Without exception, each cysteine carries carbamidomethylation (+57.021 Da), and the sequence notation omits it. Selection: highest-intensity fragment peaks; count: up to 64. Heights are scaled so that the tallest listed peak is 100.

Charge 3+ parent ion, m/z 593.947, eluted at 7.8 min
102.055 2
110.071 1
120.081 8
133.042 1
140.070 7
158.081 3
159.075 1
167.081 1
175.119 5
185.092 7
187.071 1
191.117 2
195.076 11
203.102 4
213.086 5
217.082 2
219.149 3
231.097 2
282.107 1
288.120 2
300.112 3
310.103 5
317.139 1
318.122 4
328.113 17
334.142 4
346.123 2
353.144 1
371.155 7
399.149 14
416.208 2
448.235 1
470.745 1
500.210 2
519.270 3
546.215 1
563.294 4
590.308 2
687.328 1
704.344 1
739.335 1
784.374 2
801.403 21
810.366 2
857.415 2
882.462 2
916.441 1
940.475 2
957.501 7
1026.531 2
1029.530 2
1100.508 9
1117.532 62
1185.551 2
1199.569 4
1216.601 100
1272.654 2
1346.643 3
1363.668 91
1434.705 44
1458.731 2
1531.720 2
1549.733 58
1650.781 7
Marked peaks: {"y1 +R": 175.119, "y3 +LC": 448.235, "y4 +A": 519.270, "y5 +A": 590.308, "y6 +N": 704.344, "y7 +P": 801.403, "y8 +R": 957.501, "y9 +C": 1117.532, "y10 +V": 1216.601, "y11 +F": 1363.668, "y12 +A": 1434.705, "y13 +D": 1549.733, "y14 +T": 1650.781, "b2 +ET": 231.097, "b3 +D": 346.123, "y2-H2O": 317.139, "y2-NH3": 318.122, "y6-NH3": 687.328, "y7-NH3": 784.374, "y8-NH3": 940.475, "y8-NH3^2+": 470.745, "y9-NH3": 1100.508, "y10-NH3": 1199.569, "y11-NH3": 1346.643, "y13-H2O": 1531.720, "b2-H2O": 213.086, "b3-H2O": 328.113, "b4-H2O": 399.149, "b5-H2O": 546.215, "a1": 102.055, "a2": 203.102, "DA-CO internal": 159.075, "DA internal": 187.071, "TD internal": 217.082, "TDA internal": 288.120, "DAF internal": 334.142, "VCR internal": 416.208, "F immonium": 120.081, "C(cam) immonium": 133.042}
Interpretation: ETDAFVCRPNAALCR, firm
Molecular formula: C73H118N24O24S2 | Intensity explained: 87% | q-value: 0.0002 | Precursor neutral mass: 1778.819 Da | Residues the ladder does not order: L13-C14

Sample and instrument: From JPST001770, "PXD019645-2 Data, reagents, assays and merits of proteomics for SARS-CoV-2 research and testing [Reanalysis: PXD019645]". The digesting enzyme was trypsin. The instrument was Orbitrap Fusion Lumos.